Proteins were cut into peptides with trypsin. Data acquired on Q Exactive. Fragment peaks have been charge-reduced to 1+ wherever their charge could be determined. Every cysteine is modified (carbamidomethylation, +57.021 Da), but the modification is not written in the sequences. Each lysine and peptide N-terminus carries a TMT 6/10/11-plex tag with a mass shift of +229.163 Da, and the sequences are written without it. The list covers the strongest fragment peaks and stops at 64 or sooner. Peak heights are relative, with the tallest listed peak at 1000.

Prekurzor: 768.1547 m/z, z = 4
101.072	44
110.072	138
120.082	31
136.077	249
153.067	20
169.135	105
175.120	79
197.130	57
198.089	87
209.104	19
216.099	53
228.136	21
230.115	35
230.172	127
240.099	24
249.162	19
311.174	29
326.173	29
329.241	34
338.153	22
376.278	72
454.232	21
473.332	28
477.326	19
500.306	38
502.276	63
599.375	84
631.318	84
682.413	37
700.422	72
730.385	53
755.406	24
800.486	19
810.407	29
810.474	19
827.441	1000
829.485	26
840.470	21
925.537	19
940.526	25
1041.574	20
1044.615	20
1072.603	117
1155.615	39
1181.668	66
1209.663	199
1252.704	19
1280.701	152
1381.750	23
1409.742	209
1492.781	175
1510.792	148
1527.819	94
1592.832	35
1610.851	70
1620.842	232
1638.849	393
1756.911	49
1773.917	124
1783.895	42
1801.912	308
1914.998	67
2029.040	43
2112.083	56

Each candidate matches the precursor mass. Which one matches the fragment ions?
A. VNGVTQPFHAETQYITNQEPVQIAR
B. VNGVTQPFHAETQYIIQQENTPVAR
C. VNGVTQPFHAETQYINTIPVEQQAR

The answer is C, VNGVTQPFHAETQYINTIPVEQQAR. Compare the matched b and y ions: 16 for A, 15 for B and 22 for C.

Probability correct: 0.99
Fragment matches: [(827.441, "y7"), (1638.849, "b13"), (1801.912, "b14"), (136.077, "imm Y"), (1620.842, "b13-H2O"), (1409.742, "b11"), (1209.663, "b9"), (1492.781, "b12-H2O"), (1280.701, "b10"), (1510.792, "b12"), (110.072, "imm H"), (230.172, "whole tag"), (1773.917, "a14"), (1072.603, "b8"), (169.135, "internal PV-CO"), (198.089, "internal NT-H2O"), (599.375, "b4"), (631.318, "y5"), (175.120, "y1"), (700.422, "b5"), (1610.851, "a13"), (1914.998, "b15"), (1181.668, "a9"), (502.276, "y4"), (197.130, "internal PV"), (2112.083, "b17-H2O"), (730.385, "y6"), (216.099, "internal NT"), (101.072, "imm Q"), (2029.040, "b16"), (1783.895, "b14-H2O"), (1155.615, "y10"), (500.306, "b3"), (682.413, "b5-H2O"), (230.115, "internal TQ"), (329.241, "b1"), (120.082, "imm F"), (810.407, "y7-NH3"), (326.173, "internal PVE"), (940.526, "y8"), (1381.750, "a11"), (454.232, "internal PVEQ"), (228.136, "internal IN"), (1044.615, "a8"), (1041.574, "y9"), (209.104, "internal HA"), (925.537, "b7"), (1252.704, "a10"), (810.474, "b6-H2O")]